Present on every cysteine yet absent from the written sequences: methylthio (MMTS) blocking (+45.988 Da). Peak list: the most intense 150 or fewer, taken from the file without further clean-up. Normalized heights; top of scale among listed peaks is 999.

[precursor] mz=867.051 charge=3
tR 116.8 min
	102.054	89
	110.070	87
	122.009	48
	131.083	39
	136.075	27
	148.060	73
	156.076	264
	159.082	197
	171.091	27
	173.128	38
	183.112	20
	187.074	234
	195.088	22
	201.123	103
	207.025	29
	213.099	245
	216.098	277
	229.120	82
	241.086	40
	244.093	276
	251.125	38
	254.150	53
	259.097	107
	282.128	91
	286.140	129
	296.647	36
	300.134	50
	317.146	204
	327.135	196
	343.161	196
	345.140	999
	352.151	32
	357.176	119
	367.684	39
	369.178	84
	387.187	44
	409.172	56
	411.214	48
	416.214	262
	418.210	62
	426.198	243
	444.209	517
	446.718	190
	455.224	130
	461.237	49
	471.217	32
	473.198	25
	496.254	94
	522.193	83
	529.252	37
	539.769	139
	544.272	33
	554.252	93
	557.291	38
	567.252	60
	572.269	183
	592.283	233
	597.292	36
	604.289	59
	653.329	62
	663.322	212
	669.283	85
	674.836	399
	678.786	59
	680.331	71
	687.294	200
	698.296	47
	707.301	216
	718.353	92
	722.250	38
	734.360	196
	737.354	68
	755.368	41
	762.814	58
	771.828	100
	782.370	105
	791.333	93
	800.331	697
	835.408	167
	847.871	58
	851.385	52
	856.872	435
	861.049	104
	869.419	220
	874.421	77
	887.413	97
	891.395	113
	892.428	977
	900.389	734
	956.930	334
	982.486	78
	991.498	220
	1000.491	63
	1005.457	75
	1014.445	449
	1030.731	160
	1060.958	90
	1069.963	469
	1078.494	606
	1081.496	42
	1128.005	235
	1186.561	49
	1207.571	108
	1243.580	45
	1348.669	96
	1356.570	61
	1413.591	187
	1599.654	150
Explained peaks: 102.054: Imm-E; 110.070: Imm-H; 131.083: a2; 156.076: y1; 173.128: int(LS-CO); 183.112: int(LS-H2O); 195.088: y2-H2O; 201.123: int(LS); 207.025: int(GC); 213.099: y2; 216.098: b3; 229.120: int(EV); 244.093: int(QD); 286.140: int(GEV); 296.647: y5++; 317.146: a4; 343.161: int(VQD); 345.140: b4; 357.176: int(EVQ); 367.684: y7++; 387.187: int(SLGE); 416.214: a5; 418.210: y8++; 426.198: b5-H2O; 444.209: b5; 446.718: y9++; 455.224: y4; 496.254: y10++; 539.769: y11++; 544.272: a6; 554.252: b6-H2O; 572.269: b6; 592.283: y5; 604.289: y12++; 663.322: y6; 669.283: b7-H2O; 678.786: y13++; 687.294: b7; 698.296: y14-H2O++; 707.301: y14++; 734.360: y7; 762.814: y15-H2O++; 771.828: y15++; 782.370: b8-H2O; 791.333: y16-H2O++; 800.331: y16++; 835.408: y8; 847.871: y17-H2O++; 856.872: y17++; 861.049: parent-H2O+++; 874.421: y9-H2O; 887.413: b9; 892.428: y9; 900.389: y18++; 956.930: y19++; 982.486: b10-H2O; 991.498: y10; 1000.491: b10; 1014.445: y20++; 1069.963: y21-NH3++; 1128.005: y22++; 1186.561: b12; 1207.571: y12; 1243.580: b13; 1356.570: y13; 1413.591: y14; 1599.654: y16
Proposed sequence: TGGEVQDLSLGEGCESVGTAAHELGH
ID confidence: very high
PTMs: only the fixed ones
Formula: C105H167N31O42S2
Theoretical neutral mass: 2598.1326 Da
Intensity explained: 76%
Bond coverage: 22 of 25
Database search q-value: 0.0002
Source protein: Zinc metalloproteinase (HPBE_LOCUS23140, A0A183GKC3)
Location: 197-222
Observed mass: 2598.131 Da

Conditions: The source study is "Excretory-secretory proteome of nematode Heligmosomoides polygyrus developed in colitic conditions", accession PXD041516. This one is from Heligmosomoides polygyrus bakeri. Recorded for this sample: material: excretory-secretory products; time: L4 stage (6 days post infection). Enzyme used for proteolysis: trypsin. Note that the instrument was LTQ Orbitrap Elite.